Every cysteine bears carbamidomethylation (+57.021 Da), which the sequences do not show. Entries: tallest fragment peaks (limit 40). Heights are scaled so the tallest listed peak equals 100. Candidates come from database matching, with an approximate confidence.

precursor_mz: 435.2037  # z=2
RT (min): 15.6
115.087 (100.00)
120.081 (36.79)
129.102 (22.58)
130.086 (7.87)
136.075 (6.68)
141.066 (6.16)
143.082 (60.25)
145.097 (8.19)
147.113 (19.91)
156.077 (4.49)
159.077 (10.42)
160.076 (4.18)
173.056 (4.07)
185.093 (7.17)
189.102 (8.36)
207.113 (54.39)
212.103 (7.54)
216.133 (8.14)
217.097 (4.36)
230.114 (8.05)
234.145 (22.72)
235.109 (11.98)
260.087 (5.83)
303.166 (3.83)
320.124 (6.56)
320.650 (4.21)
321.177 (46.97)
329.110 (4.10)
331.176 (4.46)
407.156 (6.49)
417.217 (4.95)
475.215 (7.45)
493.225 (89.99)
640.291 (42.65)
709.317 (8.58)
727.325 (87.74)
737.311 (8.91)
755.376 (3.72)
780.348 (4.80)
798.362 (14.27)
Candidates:
  AASFGDSSK (99%)
PTMs: none | Elemental formula: C36H56N10O15 | Calculated monoisotopic mass: 868.3927 Da | Mass error: +0.2 ppm | Matched intensity: 92% | Bond coverage: 7 of 8 | From protein: S1C family serine protease (PV946_17635, A0AAP3YGY2) | Residues: 227-235 | Taxon: Bacillus amyloliquefaciens | Order not fixed by the main ion series: G5-D6
Interpreted peaks:
* 115.087 = a2
* 120.081 = immonium F
* 129.102 = y1-H2O
* 130.086 = y1-NH3
* 141.066 = internal AS-H2O
* 143.082 = b2
* 147.113 = y1
* 159.077 = internal AS
* 173.056 = internal GD
* 207.113 = internal SF-CO
* 212.103 = b3-H2O
* 216.133 = y2-H2O
* 217.097 = internal SF-H2O
* 230.114 = b3
* 234.145 = y2
* 235.109 = internal SF
* 260.087 = internal GDS
* 303.166 = y3-H2O
* 320.124 = internal FGD
* 320.650 = y6^2
* 321.177 = y3
* 407.156 = internal SFGD
* 475.215 = y5-H2O
* 493.225 = y5
* 640.291 = y6
* 709.317 = y7-H2O
* 727.325 = y7
* 780.348 = y8-H2O
* 798.362 = y8

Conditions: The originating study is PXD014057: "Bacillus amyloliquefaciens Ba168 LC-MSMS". Biological source: Bacillus amyloliquefaciens. The peptides result from digestion with trypsin. Acquired on Q Exactive.